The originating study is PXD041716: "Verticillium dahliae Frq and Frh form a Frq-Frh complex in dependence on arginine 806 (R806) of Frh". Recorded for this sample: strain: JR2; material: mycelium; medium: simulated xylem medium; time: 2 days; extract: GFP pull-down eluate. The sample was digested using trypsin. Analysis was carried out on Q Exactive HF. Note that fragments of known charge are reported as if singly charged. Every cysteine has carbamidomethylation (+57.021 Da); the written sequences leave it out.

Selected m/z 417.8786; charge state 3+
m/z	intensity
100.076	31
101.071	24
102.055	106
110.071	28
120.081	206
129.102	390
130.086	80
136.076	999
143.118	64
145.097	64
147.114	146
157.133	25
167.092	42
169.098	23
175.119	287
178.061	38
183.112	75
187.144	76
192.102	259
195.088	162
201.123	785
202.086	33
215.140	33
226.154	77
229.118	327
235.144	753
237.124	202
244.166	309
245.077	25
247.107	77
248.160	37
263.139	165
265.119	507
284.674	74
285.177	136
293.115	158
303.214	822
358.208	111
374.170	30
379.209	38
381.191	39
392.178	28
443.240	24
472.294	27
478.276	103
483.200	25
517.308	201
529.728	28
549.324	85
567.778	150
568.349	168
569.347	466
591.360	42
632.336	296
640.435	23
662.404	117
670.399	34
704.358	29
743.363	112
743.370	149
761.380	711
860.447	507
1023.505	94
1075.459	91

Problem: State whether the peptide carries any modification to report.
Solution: Negative.

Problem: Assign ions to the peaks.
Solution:
175.119 y1
303.214 y2
517.308 y4
632.336 y5
761.380 y6
381.191 y6²⁺
860.447 y7
1023.505 y8
229.118 b2
392.178 b3
743.370 y6-H2O
567.778 y9-H2O²⁺
374.170 b3-H2O
201.123 a2
235.144 internal YV-CO
245.077 internal ED
263.139 internal YV
265.119 internal EY-CO
293.115 internal EY
102.055 Imm-E
136.076 Imm-Y

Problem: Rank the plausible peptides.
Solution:
1) VEYVEDVDKR, 0.99

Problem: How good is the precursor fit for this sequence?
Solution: The computed m/z is 417.8787; the error is therefore -0.2 ppm.

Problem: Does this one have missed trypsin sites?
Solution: 1 missed: after K9.

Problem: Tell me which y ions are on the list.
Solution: y1, y2, y4, y5, y6, y7 and y8.